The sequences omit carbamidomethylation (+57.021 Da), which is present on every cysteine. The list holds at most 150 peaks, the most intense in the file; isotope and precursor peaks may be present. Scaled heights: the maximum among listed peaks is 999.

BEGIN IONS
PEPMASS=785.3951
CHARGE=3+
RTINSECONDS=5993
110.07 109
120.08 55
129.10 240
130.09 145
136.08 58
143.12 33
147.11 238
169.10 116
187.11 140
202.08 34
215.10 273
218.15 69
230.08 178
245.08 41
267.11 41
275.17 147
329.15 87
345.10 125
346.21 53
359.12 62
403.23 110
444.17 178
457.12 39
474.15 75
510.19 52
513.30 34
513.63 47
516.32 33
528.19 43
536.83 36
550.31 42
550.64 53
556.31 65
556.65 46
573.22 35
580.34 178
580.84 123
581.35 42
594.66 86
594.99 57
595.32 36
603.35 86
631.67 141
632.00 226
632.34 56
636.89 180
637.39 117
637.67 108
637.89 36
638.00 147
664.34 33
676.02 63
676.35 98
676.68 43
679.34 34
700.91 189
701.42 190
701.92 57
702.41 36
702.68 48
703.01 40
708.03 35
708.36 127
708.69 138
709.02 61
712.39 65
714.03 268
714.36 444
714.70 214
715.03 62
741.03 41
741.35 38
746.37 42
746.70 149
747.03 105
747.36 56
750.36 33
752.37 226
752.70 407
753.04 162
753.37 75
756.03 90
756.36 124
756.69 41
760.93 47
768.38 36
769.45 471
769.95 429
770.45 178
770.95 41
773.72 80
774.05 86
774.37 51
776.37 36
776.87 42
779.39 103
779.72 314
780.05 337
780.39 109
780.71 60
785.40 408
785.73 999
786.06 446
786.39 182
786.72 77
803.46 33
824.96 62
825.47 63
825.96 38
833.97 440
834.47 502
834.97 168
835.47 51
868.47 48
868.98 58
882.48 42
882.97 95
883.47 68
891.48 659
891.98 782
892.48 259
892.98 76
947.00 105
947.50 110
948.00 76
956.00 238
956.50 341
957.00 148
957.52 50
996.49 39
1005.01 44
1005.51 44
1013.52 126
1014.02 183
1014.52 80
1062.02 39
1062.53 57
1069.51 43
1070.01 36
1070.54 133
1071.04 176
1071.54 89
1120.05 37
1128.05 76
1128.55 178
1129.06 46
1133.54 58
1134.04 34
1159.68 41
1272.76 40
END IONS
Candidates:
1. VDNDEN[Deamidated]EHQLSLRTVSLGAGAK - high
Elemental formula: C97H160N30O38 | Calculated monoisotopic mass: 2353.1510 Da | Protein: Nucleophosmin (NPM1, P06748) | Organism: Homo sapiens | Observed mass: 2353.163 Da
Fragment assignments:
110.07	imm. H
129.10	y1-H2O
130.09	y1-NH3
147.11	y1
187.11	a2
202.08	int DN-CO
215.10	b2
218.15	y2
230.08	int DN
245.08	int DE
267.11	int EH
275.17	y3
329.15	b3
345.10	int DND
346.21	y4
359.12	int NDE
403.23	y5
444.17	b4
474.15	int DNDE
516.32	y6
536.83	y11 2+
573.22	b5
580.34	y12 2+
580.84	y12 2+ isotope
581.35	y12 2+ 2nd isotope
603.35	y7
636.89	y13 2+
637.39	y13 2+ isotope
637.89	y13 2+ 2nd isotope
676.02	y19 3+
676.35	y19 3+ isotope
676.68	y19 3+ 2nd isotope
700.91	y14 2+
701.42	y14 2+ isotope
701.92	y14 2+ 2nd isotope
702.41	y14 2+ 3rd isotope
714.03	y20 3+
714.36	y20 3+ isotope
714.70	y20 3+ 2nd isotope
715.03	y20 3+ 3rd isotope
752.37	y21 3+
752.70	y21 3+ isotope
753.04	y21 3+ 2nd isotope
753.37	y21 3+ 3rd isotope
760.93	y15-NH3 2+
769.45	y15 2+
769.95	y15 2+ isotope
770.45	y15 2+ 2nd isotope
770.95	y15 2+ 3rd isotope
779.39	parent-H2O 3+
779.72	parent-NH3 3+
780.05	parent-NH3 3+ isotope
780.39	parent-NH3 3+ 2nd isotope
785.40	parent 3+
785.73	parent 3+ isotope
786.06	parent 3+ 2nd isotope
786.39	parent 3+ 3rd isotope
803.46	y9
824.96	y16-H2O 2+
825.47	y16-H2O 2+ isotope
833.97	y16 2+
834.47	y16 2+ isotope
834.97	y16 2+ 2nd isotope
835.47	y16 2+ 3rd isotope
882.48	y17-H2O 2+
882.97	y17-NH3 2+
883.47	y17-NH3 2+ isotope
891.48	y17 2+
891.98	y17 2+ isotope
892.48	y17 2+ 2nd isotope
892.98	y17 2+ 3rd isotope
947.00	y18-H2O 2+
947.50	y18-H2O 2+ isotope
948.00	y18-H2O 2+ 2nd isotope
956.00	y18 2+
956.50	y18 2+ isotope
957.00	y18 2+ 2nd isotope
1013.52	y19 2+
1014.02	y19 2+ isotope
1014.52	y19 2+ 2nd isotope
1062.02	y20-NH3 2+
1062.53	y20-NH3 2+ isotope
1070.54	y20 2+
1071.04	y20 2+ isotope
1071.54	y20 2+ 2nd isotope
1128.05	y21 2+
1128.55	y21 2+ isotope
1129.06	y21 2+ 2nd isotope
1159.68	y12
1272.76	y13

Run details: Species of origin: Homo sapiens. Sample conditions: method: Q Exactive, LC-MS/MS. Digestion enzyme: trypsin. Ion dissociation was performed by HCD.